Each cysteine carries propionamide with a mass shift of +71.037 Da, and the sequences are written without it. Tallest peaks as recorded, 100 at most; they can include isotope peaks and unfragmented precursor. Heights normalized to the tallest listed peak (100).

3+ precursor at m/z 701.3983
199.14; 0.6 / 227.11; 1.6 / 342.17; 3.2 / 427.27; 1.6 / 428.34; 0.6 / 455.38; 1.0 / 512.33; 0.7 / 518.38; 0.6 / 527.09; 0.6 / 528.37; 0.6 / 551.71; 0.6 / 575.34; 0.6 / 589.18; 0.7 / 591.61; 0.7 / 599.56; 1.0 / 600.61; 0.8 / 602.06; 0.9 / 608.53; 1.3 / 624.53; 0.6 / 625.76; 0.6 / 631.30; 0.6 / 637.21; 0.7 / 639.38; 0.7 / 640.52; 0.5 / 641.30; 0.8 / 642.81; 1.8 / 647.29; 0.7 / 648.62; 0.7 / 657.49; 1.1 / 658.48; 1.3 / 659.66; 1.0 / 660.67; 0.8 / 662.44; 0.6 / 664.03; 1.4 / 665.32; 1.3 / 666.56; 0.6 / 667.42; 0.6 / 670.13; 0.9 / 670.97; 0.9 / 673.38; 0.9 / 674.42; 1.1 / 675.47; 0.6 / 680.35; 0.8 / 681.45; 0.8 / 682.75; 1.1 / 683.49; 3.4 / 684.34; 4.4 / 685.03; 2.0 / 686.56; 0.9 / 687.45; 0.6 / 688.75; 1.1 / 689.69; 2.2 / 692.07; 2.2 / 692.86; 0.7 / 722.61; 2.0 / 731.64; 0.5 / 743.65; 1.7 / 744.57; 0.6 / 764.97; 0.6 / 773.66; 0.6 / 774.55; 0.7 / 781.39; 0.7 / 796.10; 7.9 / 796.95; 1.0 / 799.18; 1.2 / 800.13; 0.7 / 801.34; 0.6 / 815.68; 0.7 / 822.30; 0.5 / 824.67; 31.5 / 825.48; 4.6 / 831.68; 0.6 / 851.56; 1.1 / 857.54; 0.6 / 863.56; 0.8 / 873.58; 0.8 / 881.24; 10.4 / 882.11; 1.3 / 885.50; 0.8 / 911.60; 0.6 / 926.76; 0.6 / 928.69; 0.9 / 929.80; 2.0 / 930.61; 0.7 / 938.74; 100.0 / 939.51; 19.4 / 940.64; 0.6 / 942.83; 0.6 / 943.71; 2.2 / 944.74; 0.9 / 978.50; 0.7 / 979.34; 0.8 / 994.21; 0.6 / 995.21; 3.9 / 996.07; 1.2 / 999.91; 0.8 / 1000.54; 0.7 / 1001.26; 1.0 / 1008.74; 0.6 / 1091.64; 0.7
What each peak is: 796.10 [y15++] | 824.67 [y16++ +G] | 881.24 [y17++ +L] | 938.74 [y18++ +D] | 995.21 [y19++ +I] | 342.17 [b3 +LID]
Plausible peptides:
1) LIDLGFDIIATQGTANALKK (confidence 0.90)
PTMs: none
Molecular formula: C95H160N24O29
Cleavages seen: 5 of 19

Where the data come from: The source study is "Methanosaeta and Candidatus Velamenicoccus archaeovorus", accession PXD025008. The sample: run type: fraction series; organism: Methanosaeta and Candidatus Velamenicoccus archaeovorus (enrichment culture); material: cells; medium: methanogenic medium with limonene as carbon source; extract: 10 000 S pellet (10kS cells); fraction: gel slice 02. The protease here was trypsin. Setup: LTQ Orbitrap Velos, CID. Expect fragment mass errors of up to 0.5 m/z.